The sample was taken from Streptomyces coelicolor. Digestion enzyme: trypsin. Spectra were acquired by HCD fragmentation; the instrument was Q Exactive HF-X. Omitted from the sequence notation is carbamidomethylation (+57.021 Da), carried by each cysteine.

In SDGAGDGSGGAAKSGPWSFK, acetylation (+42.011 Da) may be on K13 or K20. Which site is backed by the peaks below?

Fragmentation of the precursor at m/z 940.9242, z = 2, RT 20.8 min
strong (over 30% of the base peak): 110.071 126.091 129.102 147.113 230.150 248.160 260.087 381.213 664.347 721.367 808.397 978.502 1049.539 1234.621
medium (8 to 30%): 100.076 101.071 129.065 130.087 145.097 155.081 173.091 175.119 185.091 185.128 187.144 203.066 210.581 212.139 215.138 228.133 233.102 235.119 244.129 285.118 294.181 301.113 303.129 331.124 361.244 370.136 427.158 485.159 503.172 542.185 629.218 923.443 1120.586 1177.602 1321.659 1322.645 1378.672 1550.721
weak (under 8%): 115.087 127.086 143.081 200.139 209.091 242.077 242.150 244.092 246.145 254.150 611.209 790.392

So it is K13: SDGAGDGSGGAAK[Acetyl]SGPWSFK. Judged by y3 at 381.213, y6 at 721.367 and y7 at 808.397, the fit is to K13 and not to K20.

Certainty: very strong
Peaks accounted for:
- internal GA-28, 101.071
- internal AA-28, 115.087
- imm(K(ac)-17), 126.091
- internal GP-28, 127.086
- internal GA, 129.065
- y1-18, 129.102
- y1-17, 130.087
- internal AA, 143.081
- y1, 147.113
- internal GP, 155.081
- b2, 203.066
- b3-18, 242.077
- internal AK[Acetyl], 242.150
- internal DGA, 244.092
- b3, 260.087
- y2, 294.181
- internal DGAG, 301.113
- a4, 303.129
- b4, 331.124
- b5-18, 370.136
- y3, 381.213
- b6-18, 485.159
- b6, 503.172
- b7-18, 542.185
- b8-18, 629.218
- y5, 664.347
- y6, 721.367
- y7-18, 790.392
- y7, 808.397
- y8, 978.502
- y9, 1049.539
- y10, 1120.586
- y11, 1177.602
- y12, 1234.621
- y13, 1321.659
- y14, 1378.672
- y16, 1550.721